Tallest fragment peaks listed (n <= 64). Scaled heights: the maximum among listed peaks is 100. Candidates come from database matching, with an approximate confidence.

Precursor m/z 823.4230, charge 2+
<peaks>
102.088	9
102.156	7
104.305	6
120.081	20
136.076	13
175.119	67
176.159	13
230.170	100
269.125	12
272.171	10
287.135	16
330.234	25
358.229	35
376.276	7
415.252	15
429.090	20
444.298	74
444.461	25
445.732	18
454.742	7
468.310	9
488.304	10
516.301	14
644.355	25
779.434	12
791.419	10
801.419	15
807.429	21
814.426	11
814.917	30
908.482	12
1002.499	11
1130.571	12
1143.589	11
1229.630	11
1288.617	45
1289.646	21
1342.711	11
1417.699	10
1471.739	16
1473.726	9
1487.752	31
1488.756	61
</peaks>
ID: [TMT6plex]-QGTQYTFSSIER (prob. 0.99)
Chemical formula: C69[13C]4H113N18[15N]O24; Calculated mass: 1644.8310 Da; Precursor error: +0.2 ppm; Share of listed intensity explained: 58%; Bond coverage: 9 of 11; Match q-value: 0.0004; Species: Rattus norvegicus; Observed mass: 1644.831 Da
Fragment annotation:
120.081  imm F
136.076  imm Y
175.119  y1
230.170  cleaved tag
287.135  y2-NH3
330.234  a1
358.229  b1
415.252  b2
488.304  a3
516.301  b3
644.355  b4
779.434  a5
807.429  b5
814.426  parent-H2O++
814.917  parent-NH3++
908.482  b6
1002.499  y8
1130.571  y9
1229.630  b9
1288.617  y11
1342.711  b10
1471.739  b11

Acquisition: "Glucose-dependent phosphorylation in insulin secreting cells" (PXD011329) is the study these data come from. Source organism: Rattus norvegicus. The study asks how glucose stimulation changes protein phosphorylation and kinase activity over time in insulin-secreting rat beta-cells. INS-1E cells were exposed to high glucose (16.7 mM) or kept at low glucose (2.5 mM) for 5, 30 and 60 min. Samples were TMT10plex-multiplexed, so each run holds several conditions, and both phospho-enriched and non-enriched fractions were analysed. Enzyme used for proteolysis: trypsin. For these measurements the instrument was LTQ Orbitrap Elite.